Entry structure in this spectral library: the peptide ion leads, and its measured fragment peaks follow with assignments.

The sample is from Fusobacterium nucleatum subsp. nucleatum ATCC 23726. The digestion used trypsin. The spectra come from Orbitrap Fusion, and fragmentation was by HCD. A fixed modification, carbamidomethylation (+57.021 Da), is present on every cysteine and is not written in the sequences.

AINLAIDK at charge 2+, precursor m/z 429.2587
110.071	3	?
120.081	3	?
129.103	24	y1-H2O+
130.087	10	y1-NH3+
147.113	27	y1+
157.134	100	a2+
171.077	5	?
171.113	3	?
183.113	6	?
185.129	21	b2+
189.087	4	?
199.181	10	?
200.140	21	IN-CO internal
201.124	10	ID-CO internal
209.093	3	?
211.108	5	?
217.082	7	?
226.119	10	?
228.135	52	IN internal
229.119	8	ID internal
244.130	7	y2-H2O+
245.114	3	y2-NH3+
260.198	5	?
262.141	39	y2+
271.177	3	a3+
275.209	3	?
282.146	7	b3-NH3+
299.172	42	b3+
300.156	4	AID internal
317.219	9	?
323.136	4	?
344.146	3	?
375.225	19	y3+
389.252	3	?
412.257	3	b4+
446.262	20	y4+
559.347	6	y5+
656.363	5	y6-NH3+
673.390	12	y6+
732.391	3	?
Assignment confidence: 99%

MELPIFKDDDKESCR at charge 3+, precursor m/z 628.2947
175.119	25	y1+
183.150	59	LP-CO internal
188.074	24	?
201.124	19	?
211.145	47	LP internal
233.096	68	a2+
256.166	24	?
261.091	90	b2+
262.152	29	?
267.117	53	?
276.172	20	FK internal
278.115	18	?
295.112	23	?
383.194	27	?
409.156	35	?
422.183	21	y3+
449.194	35	?
529.300	30	?
551.226	25	y4+
562.279	46	?
576.753	21	y9++
591.312	20	?
650.288	57	y10++
675.363	47	?
679.322	37	y5+
706.830	17	y11++
746.401	100	?
755.357	55	y12++
787.386	18	?
791.429	43	?
794.350	21	y6+
844.412	20	?
845.470	18	?
890.499	17	?
900.470	26	?
909.377	26	y7+
959.512	42	?
1024.403	66	y8+
1152.498	34	y9+
1299.568	43	y10+
Assignment confidence: 99%